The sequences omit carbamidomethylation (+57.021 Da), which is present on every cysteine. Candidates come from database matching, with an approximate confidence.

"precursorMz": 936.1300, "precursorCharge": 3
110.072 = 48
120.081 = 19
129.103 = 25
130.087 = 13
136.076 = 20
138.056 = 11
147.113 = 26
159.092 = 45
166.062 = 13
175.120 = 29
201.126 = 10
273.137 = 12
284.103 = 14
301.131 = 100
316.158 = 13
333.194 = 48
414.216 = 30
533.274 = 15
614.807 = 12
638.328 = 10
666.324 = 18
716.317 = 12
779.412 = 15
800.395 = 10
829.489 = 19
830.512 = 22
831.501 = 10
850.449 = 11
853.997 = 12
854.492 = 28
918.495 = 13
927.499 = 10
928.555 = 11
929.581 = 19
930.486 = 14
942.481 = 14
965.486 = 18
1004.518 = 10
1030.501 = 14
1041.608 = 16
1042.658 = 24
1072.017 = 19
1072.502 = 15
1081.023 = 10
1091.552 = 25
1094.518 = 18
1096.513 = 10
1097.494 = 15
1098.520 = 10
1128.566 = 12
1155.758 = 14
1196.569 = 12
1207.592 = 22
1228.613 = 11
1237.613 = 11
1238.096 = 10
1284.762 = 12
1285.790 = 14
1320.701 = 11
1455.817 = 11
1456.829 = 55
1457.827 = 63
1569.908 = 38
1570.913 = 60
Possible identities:
1. VDTVNHLADELINSGHSDAATIAEWK (confidence 99%)
PTMs: none
Monoisotopic mass: 2805.3570 Da
Error: +4.0 ppm
Intensity explained: 39%
Backbone bonds with an ion: 17 of 25
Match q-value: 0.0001
Species: Homo sapiens
Neutral mass: 2805.368 Da
Labelled peaks: [(147.113, "y1 +K"), (333.194, "y2 +W"), (533.274, "y4 +AE"), (1004.518, "y9"), (1091.552, "y10 +S"), (1228.613, "y11 +H"), (614.807, "y11++"), (800.395, "y15++"), (1196.569, "y22++"), (316.158, "b3 +VDT"), (666.324, "b6 +VNH"), (779.412, "b7 +L"), (850.449, "b8 +A"), (965.486, "b9 +D"), (1094.518, "b10 +E"), (1207.592, "b11 +L"), (1320.701, "b12 +I"), (1030.501, "b20++"), (1081.023, "b21++ +T"), (1237.613, "b24++ +IAE"), (129.103, "y1-H2O"), (130.087, "y1-NH3"), (1072.017, "b21-H2O++"), (1072.502, "b21-NH3++"), (1128.566, "b22-H2O++"), (638.328, "a6"), (110.072, "imm(H)"), (159.092, "imm(W)")]

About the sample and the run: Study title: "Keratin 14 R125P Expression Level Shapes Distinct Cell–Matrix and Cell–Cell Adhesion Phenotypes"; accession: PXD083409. Species sampled: Homo sapiens. The study asks how the expression level of the dominant keratin 14 R125P mutation, which causes epidermolysis bullosa simplex, reshapes the adhesome and matrisome. Integrin adhesion complexes were isolated from isogenic human keratinocyte lines expressing defined ratios of wild-type and mutant K14 and quantified by label-free spectral-count proteomics. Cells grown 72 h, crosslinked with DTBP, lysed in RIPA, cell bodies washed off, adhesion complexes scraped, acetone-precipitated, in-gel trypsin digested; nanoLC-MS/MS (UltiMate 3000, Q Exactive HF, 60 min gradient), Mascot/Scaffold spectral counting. Conditions of this sample: material: integrin adhesion complexes from keratinocytes; time: 72 h culture; extract: DTBP-crosslinked integrin adhesion complex isolation, in-gel trypsin digestion. Cleaved with trypsin. The experiment used Q Exactive HF as its mass spectrometer.